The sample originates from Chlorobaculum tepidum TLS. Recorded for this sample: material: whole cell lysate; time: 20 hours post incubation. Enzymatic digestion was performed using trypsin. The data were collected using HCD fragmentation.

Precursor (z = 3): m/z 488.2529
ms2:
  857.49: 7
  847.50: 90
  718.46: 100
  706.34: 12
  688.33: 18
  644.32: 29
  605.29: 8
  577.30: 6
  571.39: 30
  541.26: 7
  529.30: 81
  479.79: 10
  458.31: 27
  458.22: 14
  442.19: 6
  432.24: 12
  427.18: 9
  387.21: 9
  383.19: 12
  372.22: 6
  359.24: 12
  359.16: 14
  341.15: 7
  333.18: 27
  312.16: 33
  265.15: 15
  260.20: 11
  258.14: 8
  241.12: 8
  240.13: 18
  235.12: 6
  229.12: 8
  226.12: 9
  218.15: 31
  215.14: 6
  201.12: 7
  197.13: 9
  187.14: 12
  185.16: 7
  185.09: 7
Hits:
#1 DKDVFTIDPVDAK [near certain]
Monoisotopic mass: 1461.7351 Da
Error: +1.2 ppm
Share of listed intensity explained: 46%
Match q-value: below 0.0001
Source protein: Ribonuclease R (rnr, Q8KF23)
Residues: 254-266
Taxon: Chlorobaculum tepidum
Measured neutral mass: 1461.737 Da
What each peak is: 218.15 y2 | 333.18 y3 | 432.24 y4 | 529.30 y5 | 265.15 y5^2 | 644.32 y6 | 359.16 b3 | 458.22 b4 | 605.29 b5 | 706.34 b6 | 201.12 y2-17 | 226.12 b2-18 | 341.15 b3-18 | 688.33 b6-18 | 577.30 a5 | 312.16 int. DPV | 383.19 int. PVDA | 427.18 int. DPVD
Probable co-eluting peptide: KEFLVALR (2+), giving 258.14 b2 | 359.24 y3 | 458.31 y4 | 571.39 y5 | 718.46 y6 | 847.50 y7